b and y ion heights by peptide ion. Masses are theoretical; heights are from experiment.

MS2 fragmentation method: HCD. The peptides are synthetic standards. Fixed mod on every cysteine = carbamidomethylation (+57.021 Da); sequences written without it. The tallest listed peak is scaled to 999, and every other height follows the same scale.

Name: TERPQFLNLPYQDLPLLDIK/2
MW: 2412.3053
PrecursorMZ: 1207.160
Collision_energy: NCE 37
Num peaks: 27
147.113 433 y1
231.098 33 b2
260.197 726 y2
375.224 366 y3
387.199 278 b3
484.251 19 b4
488.308 298 y4
598.825 61 b10(2+)
601.392 44 y5
612.310 88 b5
698.445 678 y6
759.378 116 b6
801.899 83 b13(2+)
811.529 160 y7
858.441 25 b14(2+)
872.462 167 b7
906.968 18 b15(2+)
926.556 40 y8
986.505 508 b8
1099.589 999 b9
1196.642 45 b10
1314.730 89 y11
1359.706 123 b11
1487.764 102 b12
1602.791 896 b13
1715.875 190 b14
1926.012 17 b16

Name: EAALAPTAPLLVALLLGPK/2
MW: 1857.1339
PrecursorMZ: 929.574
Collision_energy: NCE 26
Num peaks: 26
201.087 45 b2
244.166 3 y2
272.124 212 b3
301.187 15 y3
385.208 212 b4
414.271 9 y4
456.245 360 b5
527.355 10 y5
553.298 13 b6
567.386 9 y11(2+)
602.905 15 y12(2+)
640.439 9 y6
654.346 25 b7
701.955 287 y14(2+)
711.476 22 y7
725.383 66 b8
737.474 133 y15(2+)
794.016 12 y16(2+)
810.545 17 y8
923.629 10 y9
1133.766 270 y11
1204.803 39 y12
1305.850 27 y13
1402.903 999 y14
1473.940 140 y15
1587.024 11 y16

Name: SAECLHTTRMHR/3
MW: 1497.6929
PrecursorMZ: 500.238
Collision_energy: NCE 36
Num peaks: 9
159.076 471 b2
175.119 914 y1
401.211 351 y6(2+)
469.741 668 y7(2+)
526.283 580 y8(2+)
606.298 959 y9(2+)
670.819 999 y10(2+)
706.338 325 y11(2+)
801.415 102 y6

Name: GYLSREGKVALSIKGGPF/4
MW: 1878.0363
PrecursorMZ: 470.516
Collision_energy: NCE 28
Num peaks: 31
166.086 210 y1
221.092 143 b2
263.139 119 y2
289.158 10 b5(2+)
309.684 9 y6(2+)
320.160 9 y3
334.176 23 b3
353.200 6 y7(2+)
377.182 9 y4
409.742 10 y8(2+)
446.238 16 b8(2+)
495.772 29 b9(2+)
505.277 186 y5
515.963 193 y15(3+)
520.635 51 b15(3+)
531.291 62 b10(2+)
539.642 383 b16(3+)
553.658 999 y16(3+)
571.993 54 b17(3+)
577.309 11 b5
587.833 44 b11(2+)
608.012 35 y17(3+)
618.361 105 y6
631.349 50 b12(2+)
687.891 57 b13(2+)
705.393 196 y7
751.938 10 b14(2+)
808.960 16 b16(2+)
818.477 62 y8
889.514 55 y9
891.468 11 b8

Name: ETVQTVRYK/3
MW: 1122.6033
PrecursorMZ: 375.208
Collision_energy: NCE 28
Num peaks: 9
147.113 830 y1
310.176 236 y2
333.700 737 y5(2+)
397.730 315 y6(2+)
447.264 258 y7(2+)
466.277 427 y3
565.346 533 y4
666.393 999 y5
794.452 264 y6

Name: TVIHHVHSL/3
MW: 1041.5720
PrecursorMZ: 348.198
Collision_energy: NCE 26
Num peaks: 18
110.071 376 imm. H
132.102 99 y1
201.123 246 b2
219.134 313 y2
296.664 92 y5(2+)
356.193 912 y3
365.193 999 y6(2+)
412.730 223 b7(2+)
421.735 804 y7(2+)
451.266 18 b4
455.261 118 y4
456.246 51 b8(2+)
471.269 279 y8(2+)
588.325 29 b5
592.320 580 y5
687.394 17 b6
729.379 266 y6
842.463 14 y7

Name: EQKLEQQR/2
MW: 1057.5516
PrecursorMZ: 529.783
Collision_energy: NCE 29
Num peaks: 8
175.119 471 y1
258.108 132 b2
303.178 222 y2
401.233 514 y6(2+)
431.236 147 y3
560.279 845 y4
673.363 999 y5
801.458 520 y6

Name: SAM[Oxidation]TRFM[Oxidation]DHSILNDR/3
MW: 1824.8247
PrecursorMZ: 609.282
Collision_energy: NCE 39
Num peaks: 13
159.076 385 b2
175.119 910 y1
290.146 119 y2
404.189 192 y3
427.728 98 y7(2+)
517.273 696 y4
598.745 34 b10(2+)
630.357 598 y5
632.293 56 y10(2+)
717.389 999 y6
854.448 192 y7
857.364 43 b7
969.475 43 y8

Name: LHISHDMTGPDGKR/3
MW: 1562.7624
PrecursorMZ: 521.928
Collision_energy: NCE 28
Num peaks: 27
175.119 111 y1
251.150 540 b2
286.661 141 y5(2+)
294.666 42 b5(2+)
315.172 160 y6(2+)
352.180 409 b6(2+)
360.235 130 y3
364.234 104 b3
365.696 68 y7(2+)
417.700 136 b7(2+)
431.216 74 y8(2+)
468.224 127 b8(2+)
475.262 47 y4
488.729 76 y9(2+)
496.735 83 b9(2+)
557.259 154 y10(2+)
572.315 226 y5
600.775 343 y11(2+)
602.774 43 b11(2+)
629.337 336 y6
657.317 999 y12(2+)
703.352 125 b6
725.846 105 y13(2+)
730.384 296 y7
834.393 46 b7
861.425 87 y8
976.452 54 y9